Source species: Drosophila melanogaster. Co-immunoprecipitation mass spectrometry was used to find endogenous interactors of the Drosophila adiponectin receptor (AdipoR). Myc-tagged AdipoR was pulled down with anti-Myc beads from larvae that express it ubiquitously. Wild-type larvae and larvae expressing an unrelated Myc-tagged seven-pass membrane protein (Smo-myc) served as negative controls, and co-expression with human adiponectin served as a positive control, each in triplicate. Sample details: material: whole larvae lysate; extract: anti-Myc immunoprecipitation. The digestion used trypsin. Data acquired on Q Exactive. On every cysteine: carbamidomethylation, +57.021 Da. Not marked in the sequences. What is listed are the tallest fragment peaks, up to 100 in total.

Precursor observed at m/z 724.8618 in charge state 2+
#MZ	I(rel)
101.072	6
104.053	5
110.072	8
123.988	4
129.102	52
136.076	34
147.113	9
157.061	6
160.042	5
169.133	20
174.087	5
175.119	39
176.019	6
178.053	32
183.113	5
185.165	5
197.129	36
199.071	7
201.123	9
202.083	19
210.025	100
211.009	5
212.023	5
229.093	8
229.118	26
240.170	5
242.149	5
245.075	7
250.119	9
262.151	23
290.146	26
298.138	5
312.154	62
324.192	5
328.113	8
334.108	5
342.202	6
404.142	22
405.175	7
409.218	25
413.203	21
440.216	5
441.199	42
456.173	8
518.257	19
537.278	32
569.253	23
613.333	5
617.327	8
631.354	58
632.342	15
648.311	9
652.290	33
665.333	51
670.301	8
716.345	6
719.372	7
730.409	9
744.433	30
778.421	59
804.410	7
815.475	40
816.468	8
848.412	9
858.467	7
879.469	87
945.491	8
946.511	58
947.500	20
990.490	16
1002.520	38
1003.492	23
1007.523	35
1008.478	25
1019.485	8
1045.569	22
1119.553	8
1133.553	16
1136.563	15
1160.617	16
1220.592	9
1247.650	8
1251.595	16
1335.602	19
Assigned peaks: 175.119: y1+, 631.354: y6+, 744.433: y7+, 815.475: y8+, 946.511: y9+, 1045.569: y10+, 1160.617: y11+, 1247.650: y12+, 202.083: b2+, 404.142: b4+, 613.333: y6-H2O+, 174.087: a2+, 716.345: precursor-NH3++, 242.149: internal AIG, 104.053: M immonium
Ranked matches:
1) NSSDVMAIGLNATR (99%)
Modifications: none
Calculated monoisotopic mass: 1447.7089 Da
Error: +0.1 ppm
Intensity explained: 21%
Cleavages seen: 8 of 13
Protein's organism: Drosophila melanogaster
Order not fixed by the main ion series: N1-S2, G9-T13